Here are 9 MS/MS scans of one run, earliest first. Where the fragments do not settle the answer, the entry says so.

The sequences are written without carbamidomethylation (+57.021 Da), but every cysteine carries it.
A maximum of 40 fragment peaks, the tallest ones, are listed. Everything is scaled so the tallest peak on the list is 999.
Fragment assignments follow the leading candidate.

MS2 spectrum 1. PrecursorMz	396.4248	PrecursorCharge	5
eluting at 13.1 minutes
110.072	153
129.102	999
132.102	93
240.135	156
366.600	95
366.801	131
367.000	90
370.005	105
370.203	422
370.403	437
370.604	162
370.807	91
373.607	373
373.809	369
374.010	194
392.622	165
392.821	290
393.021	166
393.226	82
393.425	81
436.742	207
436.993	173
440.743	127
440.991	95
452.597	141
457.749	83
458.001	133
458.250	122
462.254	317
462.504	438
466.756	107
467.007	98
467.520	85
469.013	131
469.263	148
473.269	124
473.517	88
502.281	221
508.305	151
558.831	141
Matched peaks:
132.102 → y1
508.305 → y8++
558.831 → y9++
502.281 → y12+++
473.269 → b4
392.622 → parent-H2O^5
392.821 → parent-NH3^5
393.021 → parent-NH3^5 M+1
393.226 → parent-NH3^5 M+2
393.425 → parent-NH3^5 M+3
Rank 1: SKEKMEKTKVRTRENL with an M+1 precursor (moderate, 80%)

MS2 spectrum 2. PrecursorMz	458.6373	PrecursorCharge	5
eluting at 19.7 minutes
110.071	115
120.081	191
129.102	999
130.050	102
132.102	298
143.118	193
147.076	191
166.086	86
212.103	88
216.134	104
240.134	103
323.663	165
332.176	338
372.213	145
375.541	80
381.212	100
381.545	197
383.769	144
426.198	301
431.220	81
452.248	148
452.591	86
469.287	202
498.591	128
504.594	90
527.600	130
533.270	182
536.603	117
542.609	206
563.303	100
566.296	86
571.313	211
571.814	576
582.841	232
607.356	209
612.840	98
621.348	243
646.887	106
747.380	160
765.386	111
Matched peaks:
166.086 → y1
381.212 → y3
452.248 → y4
566.296 → y5
332.176 → y6++
765.386 → b7
504.594 → b14+++
542.609 → b15+++
323.663 → y6-NH3++
747.380 → b7-H2O
143.118 → a2
110.071 → H immonium
120.081 → F immonium
Rank 1: GIKHEEAPGHRPTTNPNASKF with an M+1 precursor (high, 90%)
Modified residues: none
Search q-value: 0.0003
Residues whose order the peaks leave open: G1-A7, P8-T14, S19-K20

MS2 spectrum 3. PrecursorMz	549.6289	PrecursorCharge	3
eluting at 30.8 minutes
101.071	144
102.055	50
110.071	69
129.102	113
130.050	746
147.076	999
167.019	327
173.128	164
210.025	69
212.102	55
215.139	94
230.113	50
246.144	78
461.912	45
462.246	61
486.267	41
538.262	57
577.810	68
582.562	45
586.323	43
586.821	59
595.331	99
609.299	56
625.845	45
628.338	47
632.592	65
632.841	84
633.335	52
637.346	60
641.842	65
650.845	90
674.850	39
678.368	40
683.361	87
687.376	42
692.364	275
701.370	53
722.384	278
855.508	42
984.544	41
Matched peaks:
147.076 → y1
246.144 → y2
486.267 → b4
855.508 → b7
984.544 → b8
586.821 → b10++
650.845 → b11++
701.370 → b12++
130.050 → y1-NH3
577.810 → b10-H2O++
641.842 → b11-H2O++
692.364 → b12-H2O++
102.055 → a1
215.139 → a2
212.102 → int. TQ-H2O
230.113 → int. TQ
101.071 → Q immonium
Rank 1: ELSRKLQESTQTVQ (very high, 99%)
Modified residues: none
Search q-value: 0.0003
Residues whose order the peaks leave open: E1-R4, K5-Q7, S9-T10

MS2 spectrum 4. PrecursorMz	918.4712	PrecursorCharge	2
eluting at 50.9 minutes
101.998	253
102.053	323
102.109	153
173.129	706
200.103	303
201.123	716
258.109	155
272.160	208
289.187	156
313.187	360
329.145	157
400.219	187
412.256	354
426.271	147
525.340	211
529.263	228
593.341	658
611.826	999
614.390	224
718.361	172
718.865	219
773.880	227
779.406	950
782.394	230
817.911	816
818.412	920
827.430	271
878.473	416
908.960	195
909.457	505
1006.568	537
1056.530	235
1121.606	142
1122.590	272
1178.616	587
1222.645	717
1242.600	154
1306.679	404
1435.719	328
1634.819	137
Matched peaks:
593.341 → y5
779.406 → y7
878.473 → y8
1006.568 → y9
1121.606 → y10
1178.616 → y11
1306.679 → y12
1435.719 → y13
718.361 → y13++
782.394 → y14++
1634.819 → y15
817.911 → y15++
201.123 → b2
272.160 → b3
400.219 → b4
529.263 → b5
1056.530 → b10
1242.600 → b12
827.430 → b16++
773.880 → y14-NH3++
173.129 → a2
908.960 → parent-H2O++
909.457 → parent-NH3++
200.103 → int. AQ
258.109 → int. QE
313.187 → int. IAQ
329.145 → int. AQE
718.865 → y13++ M+1
818.412 → y15++ M+1
Rank 1: SIAQEQGDKVGEARALY with an M+1 precursor (very high, 99%)
Modified residues: none
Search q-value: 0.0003
Residues whose order the peaks leave open: S1-I2, G11-E12, A13-L16

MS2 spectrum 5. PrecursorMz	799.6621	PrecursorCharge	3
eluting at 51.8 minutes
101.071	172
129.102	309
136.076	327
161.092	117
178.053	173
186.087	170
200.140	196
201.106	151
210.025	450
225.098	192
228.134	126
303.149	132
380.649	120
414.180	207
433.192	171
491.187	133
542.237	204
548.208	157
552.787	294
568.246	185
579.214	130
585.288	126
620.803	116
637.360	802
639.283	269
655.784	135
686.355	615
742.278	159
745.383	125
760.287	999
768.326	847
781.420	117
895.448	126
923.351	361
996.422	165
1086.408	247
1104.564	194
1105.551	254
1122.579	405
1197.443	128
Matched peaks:
491.187 → y4
548.208 → y5
760.287 → y7
380.649 → y7++
923.351 → y8
1086.408 → y9
225.098 → b2
568.246 → b6
639.283 → b7
768.326 → b8
433.192 → b9++
996.422 → b10
742.278 → y7-H2O
1197.443 → y10-NH3
186.087 → int. QG
414.180 → int. PMGQ
542.237 → int. PMGQQ
579.214 → int. PDGHGD
101.071 → Q immonium
136.076 → Y immonium
Rank 1: SHSQGAAEPMGQQYYPDGHGDY with an M+2 precursor (very high, 98%)
Modified residues: none
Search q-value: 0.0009
Residues whose order the peaks leave open: S1-H2, S3-A6, G11-Q13, P16-D17, H19-Y22

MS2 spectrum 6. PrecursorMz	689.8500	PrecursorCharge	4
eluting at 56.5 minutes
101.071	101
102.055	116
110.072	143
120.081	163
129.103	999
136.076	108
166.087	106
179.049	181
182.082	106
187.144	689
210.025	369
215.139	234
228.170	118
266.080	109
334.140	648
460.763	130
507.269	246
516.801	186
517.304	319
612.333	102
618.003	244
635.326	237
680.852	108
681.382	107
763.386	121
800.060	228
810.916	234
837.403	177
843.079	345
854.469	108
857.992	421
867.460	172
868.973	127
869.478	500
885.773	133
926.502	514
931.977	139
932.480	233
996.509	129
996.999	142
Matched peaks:
166.087 → y1
507.269 → y4
635.326 → y5
763.386 → y6
800.060 → y20+++
843.079 → y21+++
885.773 → y22+++
228.170 → b2
810.916 → b14++
867.460 → b15++
931.977 → b16++
996.509 → b17++
101.071 → Q immonium
102.055 → E immonium
120.081 → F immonium
932.480 → b16++ M+1
Rank 1: VKEPARAGDRQPEWLEEQQGRQF with an M+2 precursor (high, 90%)
Modified residues: none
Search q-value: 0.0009
Residues whose order the peaks leave open: P4-W14, G20-Q22

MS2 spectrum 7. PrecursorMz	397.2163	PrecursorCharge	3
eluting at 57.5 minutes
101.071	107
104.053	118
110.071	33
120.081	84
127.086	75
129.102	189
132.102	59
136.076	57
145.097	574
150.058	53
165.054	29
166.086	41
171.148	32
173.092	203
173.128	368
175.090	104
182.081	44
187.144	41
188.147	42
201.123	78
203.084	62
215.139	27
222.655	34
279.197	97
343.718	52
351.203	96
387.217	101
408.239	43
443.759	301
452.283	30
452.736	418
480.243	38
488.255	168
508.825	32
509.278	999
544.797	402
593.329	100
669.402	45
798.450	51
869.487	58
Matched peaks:
132.102 → y1
222.655 → y3++
279.197 → y4++
343.718 → y5++
408.239 → y6++
443.759 → y7++
509.278 → y8++
544.797 → y9++
173.092 → b2
669.402 → y5-NH3
798.450 → y6-NH3
869.487 → y7-NH3
145.097 → a2
175.090 → int. AM-CO
203.084 → int. AM
104.053 → M immonium
Rank 1: TAMAEEIRRL (very high, 99%)
Modified residues: none
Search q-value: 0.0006
Residues whose order the peaks leave open: none

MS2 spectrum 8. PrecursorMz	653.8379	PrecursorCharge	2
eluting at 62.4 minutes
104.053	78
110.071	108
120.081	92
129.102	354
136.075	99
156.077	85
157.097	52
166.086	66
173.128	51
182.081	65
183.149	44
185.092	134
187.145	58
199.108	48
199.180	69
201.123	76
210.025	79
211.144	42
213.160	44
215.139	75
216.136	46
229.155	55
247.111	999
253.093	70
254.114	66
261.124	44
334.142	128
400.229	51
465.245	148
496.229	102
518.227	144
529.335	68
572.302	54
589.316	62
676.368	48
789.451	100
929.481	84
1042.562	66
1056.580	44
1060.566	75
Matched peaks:
247.111 → y2
334.142 → y3
518.227 → y5
201.123 → b2
529.335 → b5
789.451 → b7
1060.566 → b10
1042.562 → b10-H2O
173.128 → a2
157.097 → int. SP-CO
185.092 → int. SP
261.124 → int. PY
104.053 → M immonium
136.075 → Y immonium
Rank 1: ISKLSPYPSSPM (high, 90%)
Modified residues: none
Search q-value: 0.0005
Residues whose order the peaks leave open: I1-S2, K3-S5, P6-Y7, P8-S9, P11-M12

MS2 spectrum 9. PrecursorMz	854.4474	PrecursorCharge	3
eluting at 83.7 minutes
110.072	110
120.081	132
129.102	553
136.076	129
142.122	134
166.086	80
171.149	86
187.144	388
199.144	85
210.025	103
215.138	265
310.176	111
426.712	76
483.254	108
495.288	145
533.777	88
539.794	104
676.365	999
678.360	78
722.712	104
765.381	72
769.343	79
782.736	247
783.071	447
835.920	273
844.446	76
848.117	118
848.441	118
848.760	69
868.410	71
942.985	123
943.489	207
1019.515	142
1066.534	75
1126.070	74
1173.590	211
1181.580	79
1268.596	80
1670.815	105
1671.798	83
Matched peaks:
310.176 → y2
676.365 → y6
1181.580 → y10
1268.596 → y11
1173.590 → y21++
782.736 → y21+++
215.138 → b2
1066.534 → b10
533.777 → b10++
942.985 → b17++
1126.070 → b21++
187.144 → a2
848.117 → parent-H2O+++
848.441 → parent-NH3+++
495.288 → int. PPTAK
110.072 → H immonium
120.081 → F immonium
136.076 → Y immonium
783.071 → y21+++ M+1
943.489 → b17++ M+1
Rank 1: ITPSEKSVHSLISDFKDPPTAKY with an M+1 precursor (high, 90%)
Modified residues: none
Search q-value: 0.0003
Residues whose order the peaks leave open: I1-T2, P3-S10, D14-D17, P18-A21, K22-Y23

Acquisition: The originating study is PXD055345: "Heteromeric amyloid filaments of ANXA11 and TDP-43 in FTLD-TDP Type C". This sample is of Homo sapiens origin. Experimental condition: material: prefrontal cortex, sarkosyl-insoluble filament extract; clinical group: FTLD-TDP type C; extract: sarkosyl-insoluble, chymotrypsin digest; fraction: 2. Digestion of the proteins employed chymotrypsin. Tandem mass spectra were obtained on Q Exactive Plus by means of HCD fragmentation.